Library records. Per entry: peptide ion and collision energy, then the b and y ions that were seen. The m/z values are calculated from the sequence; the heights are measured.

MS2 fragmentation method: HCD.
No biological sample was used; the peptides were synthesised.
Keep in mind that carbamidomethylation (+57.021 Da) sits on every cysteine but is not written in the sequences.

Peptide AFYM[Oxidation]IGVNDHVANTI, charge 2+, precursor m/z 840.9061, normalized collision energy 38
[132.102, 7%][y1] [219.113, 100%][b2] [233.150, 13%][y2] [382.176, 88%][b3] [529.212, 26%][b4] [654.357, 12%][y6] [883.427, 8%][y8] [982.495, 4%][y9] [1039.517, 15%][y10] [1152.601, 7%][y11]
[1164.514, 2%][b10]

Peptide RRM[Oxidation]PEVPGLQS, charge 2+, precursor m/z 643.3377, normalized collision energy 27
[106.050, 8%][y1] [234.108, 21%][y2] [313.210, 8%][b2] [404.214, 15%][y4] [460.245, 13%][b3] [501.267, 100%][y5] [526.787, 18%][b9²⁺] [590.816, 85%][b10²⁺] [600.335, 54%][y6] [686.340, 22%][b5]
[785.409, 15%][b6] [826.430, 17%][y8]

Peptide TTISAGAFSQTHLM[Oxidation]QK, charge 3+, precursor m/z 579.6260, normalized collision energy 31
[147.113, 16%][y1] [203.103, 61%][b2] [275.171, 10%][y2] [403.219, 4%][b4] [422.207, 17%][y3] [494.748, 14%][y8²⁺] [535.291, 16%][y4] [568.282, 23%][y9²⁺] [603.800, 12%][y10²⁺] [632.311, 53%][y11²⁺]
[667.830, 47%][y12²⁺] [672.350, 20%][y5] [711.346, 100%][y13²⁺] [767.888, 28%][y14²⁺] [773.397, 21%][y6] [901.456, 10%][y7] [988.488, 39%][y8] [1135.556, 20%][y9] [1206.594, 3%][y10] [1263.615, 4%][y11]

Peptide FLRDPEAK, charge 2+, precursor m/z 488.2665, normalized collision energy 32
[147.113, 26%][y1] [218.150, 59%][y2] [261.160, 3%][b2] [266.648, 2%][b4²⁺] [315.174, 2%][b5²⁺] [347.193, 3%][y3] [358.190, 1%][y6²⁺] [379.695, 4%][b6²⁺] [414.732, 1%][y7²⁺] [415.214, 1%][b7²⁺]
[417.261, 7%][b3] [444.245, 60%][y4] [532.288, 100%][b4] [559.272, 1%][y5] [629.341, 3%][b5] [715.373, 5%][y6] [758.383, 65%][b6] [828.457, 2%][y7] [829.420, 21%][b7]

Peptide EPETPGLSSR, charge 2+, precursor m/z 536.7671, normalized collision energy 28
[175.119, 1%][y1] [227.103, 1%][b2] [262.151, 2%][y2] [308.674, 21%][y6²⁺] [349.183, 13%][y3] [356.145, 1%][b3] [359.198, 6%][y7²⁺] [423.719, 1%][y8²⁺] [457.193, 1%][b4] [462.267, 2%][y4]
[472.246, 4%][y9²⁺] [519.289, 8%][y5] [616.341, 100%][y6] [717.389, 6%][y7] [811.383, 1%][b8] [846.432, 6%][y8] [943.484, 1%][y9]

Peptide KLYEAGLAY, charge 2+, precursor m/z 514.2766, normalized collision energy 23
[182.081, 100%][y1] [242.186, 1%][b2] [253.118, 46%][y2] [303.168, 1%][b5²⁺] [331.679, 1%][b6²⁺] [366.202, 1%][y3] [388.221, 8%][b7²⁺] [405.250, 3%][b3] [423.224, 2%][y4] [423.740, 8%][b8²⁺]
[494.261, 2%][y5] [534.292, 3%][b4] [605.329, 5%][b5] [623.304, 1%][y6] [662.351, 13%][b6] [775.435, 60%][b7] [786.367, 1%][y7] [846.472, 82%][b8]

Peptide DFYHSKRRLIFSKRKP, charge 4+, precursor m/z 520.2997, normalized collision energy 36
[116.071, 17%][y1] [244.166, 2%][y2] [263.103, 6%][b2] [505.991, 5%][y12³⁺] [551.678, 35%][y13³⁺] [606.032, 100%][y14³⁺] [655.043, 19%][b15³⁺] [655.055, 19%][y15³⁺] [762.462, 2%][y6]

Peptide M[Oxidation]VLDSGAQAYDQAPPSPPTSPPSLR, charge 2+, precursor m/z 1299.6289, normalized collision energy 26
[175.119, 3%][y1] [247.111, 2%][b2] [360.195, 2%][b3] [472.288, 2%][y4] [475.222, 3%][b4] [562.254, 1%][b5] [569.341, 23%][y5] [616.835, 2%][y12²⁺] [656.373, 4%][y6] [690.313, 2%][b7]
[818.371, 4%][b8] [854.473, 3%][y8] [889.408, 7%][b9] [951.526, 49%][y9] [1038.558, 1%][y10] [1052.472, 4%][b10] [1062.521, 1%][y21²⁺] [1135.611, 7%][y11] [1167.499, 3%][b11] [1232.663, 100%][y12]
[1295.557, 5%][b12] [1303.700, 10%][y13] [1366.594, 29%][b13] [1431.759, 5%][y14] [1546.786, 6%][y15] [1647.732, 5%][b16] [1709.849, 7%][y16] [1780.886, 4%][y17] [1908.945, 2%][y18] [1979.982, 1%][y19]

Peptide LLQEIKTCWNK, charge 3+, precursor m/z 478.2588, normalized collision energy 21
[147.113, 1%][y1] [227.175, 17%][b2] [261.156, 1%][y2] [354.660, 1%][y5²⁺] [355.234, 2%][b3] [418.708, 2%][y6²⁺] [447.235, 1%][y3] [475.250, 5%][y7²⁺] [484.277, 1%][b4] [539.771, 12%][y8²⁺]
[597.361, 1%][b5] [603.800, 100%][y9²⁺] [607.266, 1%][y4] [643.832, 1%][b10²⁺] [660.342, 31%][y10²⁺] [708.313, 2%][y5] [836.408, 1%][y6] [949.492, 1%][y7] [1078.535, 1%][y8]

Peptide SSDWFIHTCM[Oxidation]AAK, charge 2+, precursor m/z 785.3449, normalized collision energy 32
[147.113, 86%][y1] [175.071, 22%][b2] [218.150, 24%][y2] [289.187, 16%][y3] [290.098, 65%][b3] [436.222, 13%][y4] [476.178, 49%][b4] [596.253, 27%][y5] [623.246, 56%][b5] [640.799, 21%][y10²⁺]
[697.301, 44%][y6] [698.313, 26%][y11²⁺] [736.330, 15%][b6] [834.360, 100%][y7] [873.389, 19%][b7] [947.444, 50%][y8] [974.437, 14%][b8] [1094.512, 38%][y9]

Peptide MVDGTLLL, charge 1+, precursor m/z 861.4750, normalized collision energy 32
[132.102, 2%][y1] [231.116, 100%][b2] [245.186, 44%][y2] [346.143, 70%][b3] [358.270, 4%][y3] [403.165, 15%][b4] [504.212, 78%][b5] [617.296, 42%][b6] [730.380, 6%][b7]

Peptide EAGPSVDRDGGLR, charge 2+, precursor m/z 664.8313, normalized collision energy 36
[175.119, 51%][y1] [201.087, 2%][b2] [258.108, 2%][b3] [288.203, 2%][y2] [337.191, 60%][y6²⁺] [345.224, 2%][y3] [394.704, 2%][y7²⁺] [402.246, 100%][y4] [517.273, 16%][y5] [536.281, 10%][y10²⁺]
[541.262, 2%][b6] [564.791, 19%][y11²⁺] [600.310, 61%][y12²⁺] [673.374, 5%][y6] [812.390, 2%][b8] [927.417, 49%][b9] [984.438, 2%][b10] [1041.460, 6%][b11] [1154.544, 12%][b12]

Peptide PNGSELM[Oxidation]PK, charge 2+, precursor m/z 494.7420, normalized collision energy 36
[147.113, 14%][y1] [212.103, 35%][b2] [244.166, 100%][y2] [269.124, 11%][b3] [356.156, 4%][b4] [391.201, 24%][y3] [485.199, 7%][b5] [504.285, 19%][y4] [598.283, 6%][b6] [633.328, 11%][y5]
[720.360, 8%][y6] [777.381, 30%][y7] [891.424, 34%][y8]